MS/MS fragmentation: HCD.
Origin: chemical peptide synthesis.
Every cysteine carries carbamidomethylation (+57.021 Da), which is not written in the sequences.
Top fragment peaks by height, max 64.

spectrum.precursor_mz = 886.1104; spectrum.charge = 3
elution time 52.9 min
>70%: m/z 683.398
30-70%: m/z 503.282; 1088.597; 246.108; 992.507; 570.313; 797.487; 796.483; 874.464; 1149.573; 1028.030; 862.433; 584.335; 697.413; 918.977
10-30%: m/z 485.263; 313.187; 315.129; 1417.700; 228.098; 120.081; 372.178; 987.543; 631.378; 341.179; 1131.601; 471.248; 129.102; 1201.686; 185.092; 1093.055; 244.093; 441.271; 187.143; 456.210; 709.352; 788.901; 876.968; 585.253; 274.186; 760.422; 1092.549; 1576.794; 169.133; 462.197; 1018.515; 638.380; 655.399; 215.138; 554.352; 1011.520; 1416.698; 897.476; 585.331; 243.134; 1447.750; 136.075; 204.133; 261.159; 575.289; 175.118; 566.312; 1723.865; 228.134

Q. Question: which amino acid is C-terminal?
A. Lysine, written K.

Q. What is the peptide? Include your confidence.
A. SGTINEAFLFEDMITLNEKPTTGK [99%]

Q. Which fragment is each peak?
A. 120.081 imm(F) | 129.102 y1-H2O | 187.143 internal-TI-CO | 204.133 y2 | 215.138 internal-TI | 228.098 b3-H2O | 228.134 internal-IN | 244.093 internal-NE | 246.108 b3 | 261.159 internal-FL | 315.129 internal-NEA | 341.179 b4-H2O | 456.210 b5-NH3 | 462.197 internal-NEAF | 503.282 y5 | 585.253 b6-NH3 | 631.378 y6 | 760.422 y7 | 788.901 y14(2+) | 862.433 y15(2+) | 874.464 y8 | 918.977 y16(2+) | 987.543 y9 | 992.507 y17(2+) | 1028.030 y18(2+) | 1088.597 y10 | 1092.549 y19(2+) | 1093.055 y19(2+) M+1 | 1149.573 y20(2+) | 1201.686 y11 | 1447.750 y13 | 1576.794 y14 | 1723.865 y15

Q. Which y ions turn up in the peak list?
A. y2, y5, y6, y7, y8, y9, y10, y11, y13, y14, y15, y16, y17, y18, y19 and y20.

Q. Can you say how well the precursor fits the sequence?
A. A theoretical m/z of 886.1107 puts the error at -0.3 ppm.